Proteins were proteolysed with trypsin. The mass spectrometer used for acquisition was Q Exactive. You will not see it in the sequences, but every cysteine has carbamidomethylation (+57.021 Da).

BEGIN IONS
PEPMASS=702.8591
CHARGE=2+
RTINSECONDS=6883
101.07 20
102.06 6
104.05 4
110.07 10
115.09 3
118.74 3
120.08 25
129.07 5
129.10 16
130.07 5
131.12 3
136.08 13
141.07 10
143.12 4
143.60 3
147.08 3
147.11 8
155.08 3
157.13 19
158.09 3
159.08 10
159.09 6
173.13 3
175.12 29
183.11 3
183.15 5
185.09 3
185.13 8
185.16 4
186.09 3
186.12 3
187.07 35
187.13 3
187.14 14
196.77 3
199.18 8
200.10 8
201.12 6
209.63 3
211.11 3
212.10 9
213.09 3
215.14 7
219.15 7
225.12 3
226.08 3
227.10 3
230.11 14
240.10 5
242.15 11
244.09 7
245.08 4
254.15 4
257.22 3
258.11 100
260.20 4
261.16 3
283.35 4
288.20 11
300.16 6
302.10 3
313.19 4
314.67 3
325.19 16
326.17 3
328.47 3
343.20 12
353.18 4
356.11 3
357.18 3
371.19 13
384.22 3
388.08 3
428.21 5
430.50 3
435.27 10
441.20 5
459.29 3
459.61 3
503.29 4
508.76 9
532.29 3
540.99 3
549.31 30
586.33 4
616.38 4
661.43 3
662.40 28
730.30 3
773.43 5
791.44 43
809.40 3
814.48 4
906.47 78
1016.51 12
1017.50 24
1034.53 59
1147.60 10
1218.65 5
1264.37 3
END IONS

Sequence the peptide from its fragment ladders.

Converting the precursor at m/z 702.8591 (2+) to neutral mass gives 1403.704 Da.

y series (read from the C-terminus; start 19.018, water plus a proton):
y1 175.12: +156.10 = R
y2 288.20: +113.08 = L/I
y3 435.27: +147.07 = F
y4 549.31: +114.04 = N
y5 662.40: +113.09 = L/I
y6 791.44: +129.04 = E
y7 906.47: +115.03 = D
y8 1034.53: +128.06 = Q
y9 1147.60: +113.07 = L/I
y10 1218.65: +71.05 = A
MH+ exceeds the last y ion by 186.06, corresponding to a gap that may be W, or A + D, or E + G (this step gives no order)

b series from the N-terminal end, starting value H+ (1.007):
b ion 187.07: +186.06 = a gap that may be W, or A + D, or E + G (this step gives no order)
b ion 258.11: +71.04 = A
b ion 371.19: +113.08 = L/I

Putting the steps together: [gap 186.06]ALQDELNFLR. This is not a full sequence. Read L as L or I.

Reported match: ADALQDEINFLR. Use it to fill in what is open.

Gap 186.06 -> AD (186.064)
Calculated mass 1403.704 Da; observed 1403.704 Da.

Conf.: high
Peak annotations:
258.11	b3
906.47	y7
1034.53	y8
791.44	y6
187.07	b2
549.31	y4
175.12	y1
662.40	y5
120.08	F immonium
1017.50	y8-NH3
101.07	Q immonium
157.13	int. AL-CO
230.11	a3
371.19	b4
1016.51	y8-H2O
343.20	a4
288.20	y2
242.15	int. LQ
159.08	a2
1147.60	y9
435.27	y3
508.76	y8-H2O^2
185.13	int. AL
244.09	int. QD
300.16	int. DAL
102.06	E immonium
773.43	y6-H2O
428.21	int. DALQ
1218.65	y10
240.10	b3-H2O
353.18	b4-H2O
313.19	int. ALQ
245.08	int. DE
532.29	y4-NH3
357.18	int. LQD
261.16	int. FL
158.09	y1-NH3